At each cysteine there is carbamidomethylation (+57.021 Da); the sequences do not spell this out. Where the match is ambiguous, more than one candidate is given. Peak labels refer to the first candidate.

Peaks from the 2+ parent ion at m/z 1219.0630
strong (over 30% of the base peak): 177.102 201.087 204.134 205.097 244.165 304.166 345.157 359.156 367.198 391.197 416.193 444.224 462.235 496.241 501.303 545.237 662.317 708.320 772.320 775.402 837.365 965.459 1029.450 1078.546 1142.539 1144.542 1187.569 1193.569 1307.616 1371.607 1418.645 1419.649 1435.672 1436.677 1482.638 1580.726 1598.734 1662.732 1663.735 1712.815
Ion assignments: y2 = 204.13, y3 = 367.20, y4 = 496.24, y6 = 772.32, y8 = 1029.45, y9 = 1142.54, y11 = 1371.61, y13 = 1662.73, b2 = 205.10, b3 = 304.17, b4 = 391.20, b5 = 462.24, b7 = 662.32, b8 = 775.40, y6-CH4SO = 708.32, y7-CH4SO = 837.37, y8-CH4SO = 965.46, y9-CH4SO = 1078.55, y10-CH4SO = 1193.57, y11-CH4SO = 1307.62, y12-CH4SO = 1435.67, y12-NH3 = 1482.64, y13-CH4SO = 1598.73, b5-H2O = 444.22, a2 = 177.10, int. AE = 201.09, int. SAAE = 359.16, y12-CH4SO+i = 1436.68, y13+i = 1663.74
Interpretation: GFVSAAELYQNDLKEM[Oxidation]EEYGK
Match confidence: 0.99
Mods: oxidation on M16; Explained intensity: 74%; Protein match: Uncharacterized protein (Fjoh_3246, A5FEV3); Observed mass: 2436.111 Da; Stretches of unproven order: G1-F2, A6-E7, Y9-Q10, N11-D12, K14-E15, M16-E17, G20-K21

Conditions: Organism: Flavobacterium johnsoniae UW101. The sample: strain: UW101; extract: SDS-PAGE gel bands, trypsin digest. Peptides were produced with trypsin as the protease. Instrument of acquisition: Orbitrap Fusion Lumos.